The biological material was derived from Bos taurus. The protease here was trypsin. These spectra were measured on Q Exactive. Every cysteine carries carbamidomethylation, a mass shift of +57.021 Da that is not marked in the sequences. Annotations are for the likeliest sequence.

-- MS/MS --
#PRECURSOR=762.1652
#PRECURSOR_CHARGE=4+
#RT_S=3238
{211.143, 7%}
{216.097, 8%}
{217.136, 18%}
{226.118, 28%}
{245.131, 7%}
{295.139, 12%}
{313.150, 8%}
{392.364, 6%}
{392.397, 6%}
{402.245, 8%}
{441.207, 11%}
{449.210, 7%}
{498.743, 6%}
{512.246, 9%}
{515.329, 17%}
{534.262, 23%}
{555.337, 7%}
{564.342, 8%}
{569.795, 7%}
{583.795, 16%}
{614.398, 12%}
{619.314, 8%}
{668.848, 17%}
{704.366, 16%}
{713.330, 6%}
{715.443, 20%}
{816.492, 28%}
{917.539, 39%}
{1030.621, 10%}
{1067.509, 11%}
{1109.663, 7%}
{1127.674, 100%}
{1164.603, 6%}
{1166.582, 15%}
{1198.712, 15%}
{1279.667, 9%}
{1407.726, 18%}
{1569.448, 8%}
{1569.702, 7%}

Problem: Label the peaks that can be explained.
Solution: 402.245: y3 +NIR, 515.329: y4 +I, 614.398: y5 +V, 715.443: y6 +T, 816.492: y7 +T, 917.539: y8 +T, 1030.621: y9 +L, 1127.674: y10 +P, 564.342: y10(2+), 1198.712: y11 +A, 245.131: b2 +MI, 449.210: b7(2+), 498.743: b8(2+) +V, 1067.509: b9 +A, 534.262: b9(2+), 1166.582: b10 +V, 583.795: b10(2+), 1279.667: b11 +L, 668.848: b12(2+) +G, 1407.726: b13 +A, 704.366: b13(2+), 1109.663: y10-18, 555.337: y10-18(2+), 217.136: a2, 211.143: int. PL, 216.097: int. QS, 226.118: int. PQ, 295.139: int. PQS-18, 313.150: int. PQS, 441.207: int. PQSQ, 512.246: int. PQSQA

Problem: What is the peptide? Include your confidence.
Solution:
1. MIKEEHEVAVLGAPQSQAPLTTTVINIR (99%)

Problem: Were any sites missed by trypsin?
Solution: 1: after K3.